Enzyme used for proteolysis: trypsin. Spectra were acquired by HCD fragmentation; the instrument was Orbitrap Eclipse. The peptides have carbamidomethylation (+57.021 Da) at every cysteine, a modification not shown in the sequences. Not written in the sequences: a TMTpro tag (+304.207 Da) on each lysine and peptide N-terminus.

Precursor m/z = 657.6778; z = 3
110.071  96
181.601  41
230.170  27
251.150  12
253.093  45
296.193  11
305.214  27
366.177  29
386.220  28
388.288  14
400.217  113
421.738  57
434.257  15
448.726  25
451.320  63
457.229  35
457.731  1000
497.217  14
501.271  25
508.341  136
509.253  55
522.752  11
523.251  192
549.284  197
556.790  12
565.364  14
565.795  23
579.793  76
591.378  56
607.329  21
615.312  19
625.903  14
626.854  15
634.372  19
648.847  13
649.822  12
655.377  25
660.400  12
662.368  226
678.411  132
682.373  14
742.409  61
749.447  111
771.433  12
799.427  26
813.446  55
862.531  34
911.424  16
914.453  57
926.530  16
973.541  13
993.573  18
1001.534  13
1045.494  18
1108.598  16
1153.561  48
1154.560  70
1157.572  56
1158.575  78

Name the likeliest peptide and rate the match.
EDLHDMLASM[Oxidation]GK - secure

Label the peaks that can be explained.
b5++: 457.731
b3: 662.368
b2: 549.284
b6++: 523.251
y2: 508.341
y4-CH4SO: 678.411
b4++: 400.217
y5-CH4SO: 749.447
imm H: 110.071
b7: 1158.575
b7++: 579.793
y1: 451.320
y4: 742.409
b5: 914.453
y3-CH4SO: 591.378
y5: 813.446
internal HD: 253.093
y6-CH4SO: 862.531
internal DLH: 366.177
tag ion: 305.214
b4: 799.427
b5-H2O++: 448.726
y3: 655.377
a3: 634.372
b8++: 615.312
b6: 1045.494
y7-CH4SO: 993.573
y6: 926.530
y8-CH4SO: 1108.598
b1: 434.257
internal LHDM: 497.217
internal LH: 251.150
a4: 771.433
b9-H2O++: 649.822

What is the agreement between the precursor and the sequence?
We calculate m/z 657.6772, so the error is +0.9 ppm.

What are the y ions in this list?
y1, y2, y3, y4, y5 and y6.